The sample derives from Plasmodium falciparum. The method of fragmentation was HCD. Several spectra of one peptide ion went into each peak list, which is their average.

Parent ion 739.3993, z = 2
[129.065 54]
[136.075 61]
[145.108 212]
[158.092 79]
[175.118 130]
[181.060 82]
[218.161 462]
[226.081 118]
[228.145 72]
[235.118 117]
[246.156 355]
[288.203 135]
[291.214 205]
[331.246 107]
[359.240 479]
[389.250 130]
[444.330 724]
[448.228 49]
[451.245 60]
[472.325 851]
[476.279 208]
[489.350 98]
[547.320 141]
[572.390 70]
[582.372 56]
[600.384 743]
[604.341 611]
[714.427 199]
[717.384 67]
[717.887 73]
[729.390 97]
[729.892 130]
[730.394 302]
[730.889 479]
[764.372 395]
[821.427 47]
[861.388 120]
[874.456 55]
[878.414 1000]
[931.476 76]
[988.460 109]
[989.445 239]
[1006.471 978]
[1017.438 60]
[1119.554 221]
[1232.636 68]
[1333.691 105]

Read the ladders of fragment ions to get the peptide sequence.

The precursor m/z of 739.3993 at charge 2+ translates to a neutral mass of 1476.784 Da.

Series: y; read from: C-terminus; start: water plus a proton (19.018):
y1 175.118: +156.100 = R
y2 288.203: +113.085 = L/I
y3 389.250: +101.047 = T
y4 476.279: +87.029 = S
y5 547.320: +71.041 = A
y6 604.341: +57.021 = G
y? 764.372: +160.031 = possibly C + G (order not shown)
y? 878.414: +114.042 = N
y? 1006.471: +128.057 = Q
y? 1119.554: +113.083 = L/I
y? 1232.636: +113.082 = L/I
What is left from the last y ion to MH+: 245.16 = T with the terminal +144.10

b series read N-terminus first; origin at a proton (1.007):
b1 246.156: +245.149 = T with the terminal +144.10
b2 359.240: +113.084 = L/I
b3 472.325: +113.085 = L/I
b4 600.384: +128.059 = Q
b5 714.427: +114.043 = N
b? 874.456: +160.029 = possibly C + G (order not shown)
b? 931.476: +57.020 = G

That gives (itraq4)-TLLQN<gap 160.029>GASTLR; these steps do not settle the rest. L stands for leucine or isoleucine, which have the same mass.

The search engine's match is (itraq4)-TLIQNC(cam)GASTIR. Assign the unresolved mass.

The gap of 160.029 is C(cam), calculated 160.031.
Peptide mass: 1476.784 Da (calculated).

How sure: firm
Ions assigned: internal GA (129.065), cleaved tag (145.108), y1-NH3 (158.092), y1 (175.118), a1 (218.161), b1 (246.156), y2 (288.203), a2 (331.246), b2 (359.240), y3 (389.250), a3 (444.330), b3 (472.325), y4 (476.279), y5 (547.320), a4 (572.390), b4-H2O (582.372), b4 (600.384), y6 (604.341), b5 (714.427), p-H2O²⁺ (730.394), p-NH3²⁺ (730.889), y7 (764.372), y8-NH3 (861.388), b6 (874.456), y8 (878.414), b7 (931.476), y9-H2O (988.460), y9-NH3 (989.445), y9 (1006.471), y10 (1119.554), y11 (1232.636)